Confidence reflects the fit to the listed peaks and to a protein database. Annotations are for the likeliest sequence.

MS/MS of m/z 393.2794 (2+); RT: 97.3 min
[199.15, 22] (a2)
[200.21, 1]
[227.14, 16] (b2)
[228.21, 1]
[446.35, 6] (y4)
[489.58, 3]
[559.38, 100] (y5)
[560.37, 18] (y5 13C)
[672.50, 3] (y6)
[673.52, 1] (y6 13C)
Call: LIISVLK
P(correct): 70%
Other contenders: LILSVIK (confidence 30%)
I/L variants: identical fragment masses.
Observed mass: 784.544 Da

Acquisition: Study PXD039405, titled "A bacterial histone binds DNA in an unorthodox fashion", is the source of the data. Sample conditions: organism: Bdellovibrio bacteriovorus; material: cells; extract: sucrose gradient top fraction (soluble cytosolic proteins); method: LTQ Orbitrap Velos, CID, 120 min stepped gradient. The digest was prepared with trypsin. MS2 fragmentation method: CID. Fragment masses are of low resolution, good to about 0.5 m/z.